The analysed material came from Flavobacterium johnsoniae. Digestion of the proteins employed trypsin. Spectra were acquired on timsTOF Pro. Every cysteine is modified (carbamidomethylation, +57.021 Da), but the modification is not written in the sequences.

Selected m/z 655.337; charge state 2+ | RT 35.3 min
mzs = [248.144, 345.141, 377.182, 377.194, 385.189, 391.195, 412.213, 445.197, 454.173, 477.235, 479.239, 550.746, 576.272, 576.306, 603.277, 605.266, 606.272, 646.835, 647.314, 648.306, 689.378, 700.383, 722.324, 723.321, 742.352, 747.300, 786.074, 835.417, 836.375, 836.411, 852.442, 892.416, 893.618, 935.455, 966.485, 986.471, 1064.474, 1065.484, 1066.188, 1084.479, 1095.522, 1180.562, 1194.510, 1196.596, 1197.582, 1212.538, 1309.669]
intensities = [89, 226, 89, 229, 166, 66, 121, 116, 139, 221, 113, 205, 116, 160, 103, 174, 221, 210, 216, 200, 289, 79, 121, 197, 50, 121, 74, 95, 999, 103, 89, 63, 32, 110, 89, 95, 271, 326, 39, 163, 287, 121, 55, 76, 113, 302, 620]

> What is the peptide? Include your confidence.
LTENYLVSNEK
Chance of being right: 99%

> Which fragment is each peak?
y6 at 689.378, y9 at 1095.522, y4 at 477.235, p-NH3^2 at 646.835, y5 at 576.306, b5-H2O at 603.277, y7-NH3 at 835.417, y7 at 852.442, y8 at 966.485, y10 at 1196.596

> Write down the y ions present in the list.
y4, y5, y6, y7, y8, y9 and y10.

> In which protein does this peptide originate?
NAD-dependent epimerase/dehydratase (Fjoh_0337, A5FN52), residues 262 to 272.

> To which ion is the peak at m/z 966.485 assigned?
Peak m/z 966.485 -> y8: the last 8 residues (NYLVSNEK), charge 1+.

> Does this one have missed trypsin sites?
Missed cleavages: none.